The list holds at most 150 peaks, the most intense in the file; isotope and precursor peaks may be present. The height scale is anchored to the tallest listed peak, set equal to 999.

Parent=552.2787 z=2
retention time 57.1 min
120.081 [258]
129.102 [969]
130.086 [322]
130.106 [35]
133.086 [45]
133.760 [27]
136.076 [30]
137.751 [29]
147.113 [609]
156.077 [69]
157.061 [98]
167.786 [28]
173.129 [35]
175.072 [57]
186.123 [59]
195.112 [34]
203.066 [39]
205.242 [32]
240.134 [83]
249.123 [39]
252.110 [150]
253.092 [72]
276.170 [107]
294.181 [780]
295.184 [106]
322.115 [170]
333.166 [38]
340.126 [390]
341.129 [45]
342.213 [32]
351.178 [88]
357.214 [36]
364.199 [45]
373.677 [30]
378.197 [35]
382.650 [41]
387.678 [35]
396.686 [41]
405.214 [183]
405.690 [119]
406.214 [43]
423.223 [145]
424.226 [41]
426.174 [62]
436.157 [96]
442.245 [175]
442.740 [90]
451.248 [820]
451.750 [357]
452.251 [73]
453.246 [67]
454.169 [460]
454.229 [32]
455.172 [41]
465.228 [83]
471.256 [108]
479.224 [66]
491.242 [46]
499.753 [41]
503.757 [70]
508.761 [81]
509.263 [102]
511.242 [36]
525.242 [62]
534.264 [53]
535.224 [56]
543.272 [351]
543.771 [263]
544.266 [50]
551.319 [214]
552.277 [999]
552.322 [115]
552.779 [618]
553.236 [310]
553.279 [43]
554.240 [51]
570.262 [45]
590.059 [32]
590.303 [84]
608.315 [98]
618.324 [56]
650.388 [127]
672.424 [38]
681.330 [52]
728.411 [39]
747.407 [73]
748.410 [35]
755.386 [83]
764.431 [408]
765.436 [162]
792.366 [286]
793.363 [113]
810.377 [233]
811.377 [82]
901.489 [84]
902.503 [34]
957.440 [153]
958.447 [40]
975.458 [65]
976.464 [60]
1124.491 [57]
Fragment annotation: y1 +K (147.113); y2 +F (294.181); y3 +E (423.223); y5 +VK (650.388); y6 +N (764.431); y7 +H (901.489); y7++ (451.248); y8++ +D (508.761); b2 +SD (203.066); b3 +H (340.126); b4 +N (454.169); b6 +VK (681.330); b7 +E (810.377); b7++ (405.690); b8 +F (957.440); b8++ (479.224); y1-H2O (129.102); y1-NH3 (130.086); y2-H2O (276.170); y3-H2O (405.214); y6-NH3 (747.407); y7-H2O++ (442.245); y8-H2O++ (499.753); b3-H2O (322.115); b4-H2O (436.157); b5-H2O (535.224); b7-H2O (792.366); b7-H2O++ (396.686); a2 (175.072); a4 (426.174); precursor-H2O++ (543.272); precursor++ (552.277); int HN (252.110); int DH (253.092); int NVK (342.213); int HNV (351.178); int VKE (357.214); int NVKE (471.256); Imm-F (120.081); y1-H2O M+1 (130.106); y2 M+1 (295.184); b3 M+1 (341.129); y3-H2O M+1 (406.214); y3 M+1 (424.226); y7++ M+1 (451.750); y7++ M+2 (452.251); b4 M+1 (455.172); y8++ M+1 (509.263); precursor-H2O++ M+1 (543.771); precursor++ M+1 (552.779); precursor++ M+2 (553.279); y6-NH3 M+1 (748.410); y6 M+1 (765.436); b7-H2O M+1 (793.363); b7 M+1 (811.377); b8 M+1 (958.447)
Likeliest peptide: SDHNVKEFK (0.99)
Mods: none | Elemental formula: C48H74N14O16 | Precursor error: +1.9 ppm | Explained intensity: 80% | From protein: PAX3- and PAX7-binding protein 1 (PAXBP1, Q9Y5B6) | Taxon: Homo sapiens | Observed mass: 1102.543 Da | Termini: one end was not made by the enzyme | Residues the ladder does not order: V5-K6

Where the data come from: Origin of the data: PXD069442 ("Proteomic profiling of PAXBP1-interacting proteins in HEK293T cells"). This one is from Homo sapiens. Recorded for this sample: strain: HEK293T; material: cells; extract: in-gel tryptic digest of gel slices. The protease used was trypsin. The instrument in this experiment was Orbitrap Fusion; ions were fragmented by HCD.